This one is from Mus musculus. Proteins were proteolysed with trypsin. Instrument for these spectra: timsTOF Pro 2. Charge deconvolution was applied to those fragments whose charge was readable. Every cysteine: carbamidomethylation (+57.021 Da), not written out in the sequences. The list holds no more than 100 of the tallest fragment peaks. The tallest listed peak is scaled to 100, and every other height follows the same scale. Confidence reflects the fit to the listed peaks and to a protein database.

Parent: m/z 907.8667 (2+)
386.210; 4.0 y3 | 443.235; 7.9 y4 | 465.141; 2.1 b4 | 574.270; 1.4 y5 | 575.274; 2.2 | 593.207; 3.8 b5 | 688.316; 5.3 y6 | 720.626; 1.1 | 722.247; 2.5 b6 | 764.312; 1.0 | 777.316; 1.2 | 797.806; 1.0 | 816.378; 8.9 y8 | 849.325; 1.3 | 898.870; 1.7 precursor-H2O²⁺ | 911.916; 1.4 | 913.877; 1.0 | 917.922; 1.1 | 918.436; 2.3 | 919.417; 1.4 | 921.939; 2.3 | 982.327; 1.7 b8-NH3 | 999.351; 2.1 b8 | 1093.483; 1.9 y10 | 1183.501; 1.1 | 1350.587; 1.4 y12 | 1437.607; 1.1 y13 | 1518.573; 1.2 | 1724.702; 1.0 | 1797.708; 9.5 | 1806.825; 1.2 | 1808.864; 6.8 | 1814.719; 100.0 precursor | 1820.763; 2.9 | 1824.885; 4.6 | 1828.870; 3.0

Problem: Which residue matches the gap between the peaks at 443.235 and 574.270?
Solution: The residue mass of methionine (M) is 131.040, which matches the gap of 131.035.

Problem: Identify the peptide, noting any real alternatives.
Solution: {"MMDSQENYGANMGPNR": "high, 99%"}

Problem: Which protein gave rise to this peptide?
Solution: Nuclear receptor coactivator 3 (Ncoa3, O09000), residues 881 to 896.

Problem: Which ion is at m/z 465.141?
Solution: The peak at m/z 465.141 comes from b4, that is, the first 4 residues (MMDS), charge 1+.

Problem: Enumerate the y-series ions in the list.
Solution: y3, y4, y5, y6, y8, y10, y12 and y13.